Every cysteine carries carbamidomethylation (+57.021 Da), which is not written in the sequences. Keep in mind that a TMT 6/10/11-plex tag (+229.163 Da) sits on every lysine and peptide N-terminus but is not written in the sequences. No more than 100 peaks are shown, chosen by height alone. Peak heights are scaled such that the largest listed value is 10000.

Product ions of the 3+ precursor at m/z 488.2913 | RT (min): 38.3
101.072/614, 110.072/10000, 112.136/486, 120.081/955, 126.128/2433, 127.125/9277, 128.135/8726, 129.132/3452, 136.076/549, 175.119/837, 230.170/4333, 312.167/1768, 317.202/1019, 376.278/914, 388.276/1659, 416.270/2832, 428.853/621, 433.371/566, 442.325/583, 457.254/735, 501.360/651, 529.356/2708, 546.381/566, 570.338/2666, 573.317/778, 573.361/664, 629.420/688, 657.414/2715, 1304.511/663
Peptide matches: {"SVLQHVLGAGPR": 0.99}
Chemical formula: C62[13C]4H112N19[15N]O17
Precursor error: -6.7 ppm
Bond coverage: 7 of 11
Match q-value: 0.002
Protein's organism: Danio rerio
Peptide ends: one end was not made by the enzyme
Order not fixed by the main ion series: H5-V6, G8-P11
Interpreted peaks: imm(Q) = 101.072, imm(H) = 110.072, reporter ion = 126.128, reporter ion = 127.125, reporter ion = 128.135, reporter ion = 129.132, y1 = 175.119, intact tag = 230.170, y3-NH3 = 312.167, b1 = 317.202, a2 = 388.276, b2 = 416.270, y5 = 457.254, a3 = 501.360, b3 = 529.356, y6 = 570.338, a4 = 629.420, b4 = 657.414

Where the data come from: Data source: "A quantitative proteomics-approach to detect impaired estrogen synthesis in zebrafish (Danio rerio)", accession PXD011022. In terms of species, the sample is from Danio rerio. The sample: material: liver; time: 21 days exposure. Protein cleavage by trypsin. The instrument used was Q Exactive.